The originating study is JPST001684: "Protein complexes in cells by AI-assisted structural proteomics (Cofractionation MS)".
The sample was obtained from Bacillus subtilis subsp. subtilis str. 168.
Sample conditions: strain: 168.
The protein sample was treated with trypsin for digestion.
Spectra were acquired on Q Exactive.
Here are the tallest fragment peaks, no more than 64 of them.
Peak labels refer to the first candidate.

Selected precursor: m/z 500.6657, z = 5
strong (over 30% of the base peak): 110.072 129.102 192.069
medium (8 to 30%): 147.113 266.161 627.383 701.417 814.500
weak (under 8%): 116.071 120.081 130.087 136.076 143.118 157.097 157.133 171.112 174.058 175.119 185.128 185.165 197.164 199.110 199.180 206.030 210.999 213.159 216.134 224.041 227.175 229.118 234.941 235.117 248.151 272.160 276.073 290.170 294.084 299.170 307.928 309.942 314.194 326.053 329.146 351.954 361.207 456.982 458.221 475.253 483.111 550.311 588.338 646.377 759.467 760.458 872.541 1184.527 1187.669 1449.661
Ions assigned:
y1 +K 147.113
y2 +E[+14.0157] 290.170
y3 +A 361.207
y4 +N 475.253
y5 +I 588.338
y6 +I 701.417
y7 +I 814.500
b2 +HK 266.161
b13 1449.661
y1-H2O 129.102
y1-NH3 130.087
y2-H2O 272.160
y4-NH3 458.221
b2-H2O 248.151
INA internal 299.170
NAE[+14.0157] internal 329.146
Imm-H 110.072
Imm-Y 136.076
Sequence: HKPTYTPHVDTGDHVIIINAE[+14.0157]K - 40%
Neutral mass: 2498.292 Da